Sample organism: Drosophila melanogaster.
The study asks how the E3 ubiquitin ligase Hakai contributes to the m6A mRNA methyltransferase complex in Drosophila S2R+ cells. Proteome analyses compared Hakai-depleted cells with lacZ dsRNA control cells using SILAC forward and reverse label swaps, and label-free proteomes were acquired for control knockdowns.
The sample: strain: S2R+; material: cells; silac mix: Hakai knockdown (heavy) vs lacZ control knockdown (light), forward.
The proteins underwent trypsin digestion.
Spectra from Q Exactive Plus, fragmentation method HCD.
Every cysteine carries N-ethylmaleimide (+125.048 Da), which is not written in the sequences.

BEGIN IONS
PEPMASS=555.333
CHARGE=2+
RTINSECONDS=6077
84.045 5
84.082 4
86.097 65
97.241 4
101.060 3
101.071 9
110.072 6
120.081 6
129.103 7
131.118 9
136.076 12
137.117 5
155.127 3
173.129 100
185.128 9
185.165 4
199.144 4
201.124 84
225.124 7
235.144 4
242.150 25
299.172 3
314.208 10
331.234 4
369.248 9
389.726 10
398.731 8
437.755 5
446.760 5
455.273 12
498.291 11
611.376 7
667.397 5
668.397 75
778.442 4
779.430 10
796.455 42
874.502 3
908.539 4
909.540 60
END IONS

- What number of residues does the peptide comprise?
  Residues: 10.

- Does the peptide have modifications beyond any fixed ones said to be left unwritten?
  Modified: yes (a heavy SILAC label on R10).

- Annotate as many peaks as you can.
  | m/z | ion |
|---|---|
| 84.045 | E-18 immonium |
| 86.097 | L/I immonium |
| 101.071 | Q immonium |
| 173.129 | a2 |
| 185.128 | y1 |
| 201.124 | b2 |
| 242.150 | int LQ |
| 299.172 | int LQG |
| 314.208 | b3 |
| 369.248 | y3 |
| 389.726 | y7-18(2+) |
| 398.731 | y7(2+) |
| 446.760 | y8-17(2+) |
| 455.273 | y8(2+) |
| 498.291 | y4 |
| 611.376 | y5 |
| 668.397 | y6 |
| 778.442 | y7-18 |
| 779.430 | y7-17 |
| 796.455 | y7 |
| 909.540 | y8 |

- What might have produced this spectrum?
  TVLQGLEALR(+10)
Estimated probability: 99%
Next best: n/a

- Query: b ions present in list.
  b2 and b3.

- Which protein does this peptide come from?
  Kinesin light chain (Klc, P46824), residues 15 to 24.